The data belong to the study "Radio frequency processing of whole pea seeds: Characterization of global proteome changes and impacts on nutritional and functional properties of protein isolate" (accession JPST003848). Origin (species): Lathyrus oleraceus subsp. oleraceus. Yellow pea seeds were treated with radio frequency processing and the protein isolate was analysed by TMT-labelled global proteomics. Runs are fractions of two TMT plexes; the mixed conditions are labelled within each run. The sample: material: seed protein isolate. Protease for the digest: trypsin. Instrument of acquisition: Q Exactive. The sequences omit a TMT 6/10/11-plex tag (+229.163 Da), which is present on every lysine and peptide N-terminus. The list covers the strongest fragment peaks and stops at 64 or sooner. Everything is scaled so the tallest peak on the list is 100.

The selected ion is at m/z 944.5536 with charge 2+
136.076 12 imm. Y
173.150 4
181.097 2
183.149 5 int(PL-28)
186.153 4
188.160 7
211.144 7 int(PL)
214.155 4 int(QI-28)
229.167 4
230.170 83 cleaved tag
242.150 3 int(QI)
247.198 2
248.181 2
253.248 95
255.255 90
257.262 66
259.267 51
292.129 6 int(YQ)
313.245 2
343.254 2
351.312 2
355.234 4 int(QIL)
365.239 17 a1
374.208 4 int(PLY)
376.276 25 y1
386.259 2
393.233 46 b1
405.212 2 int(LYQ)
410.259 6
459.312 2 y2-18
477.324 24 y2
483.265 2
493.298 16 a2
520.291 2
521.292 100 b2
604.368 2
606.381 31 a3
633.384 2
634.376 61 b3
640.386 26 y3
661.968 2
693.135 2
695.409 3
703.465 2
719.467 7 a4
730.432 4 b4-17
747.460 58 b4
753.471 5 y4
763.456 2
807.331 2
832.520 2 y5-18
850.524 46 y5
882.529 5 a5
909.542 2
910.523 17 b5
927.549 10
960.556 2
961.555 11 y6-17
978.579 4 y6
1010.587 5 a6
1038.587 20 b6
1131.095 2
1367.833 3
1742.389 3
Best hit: YQILYQPLYTK [99%]
PTMs: only the fixed ones; Error: +0.8 ppm; Explained intensity: 63%; Cleavages seen: 10 of 10; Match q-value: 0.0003; Measured neutral mass: 1887.093 Da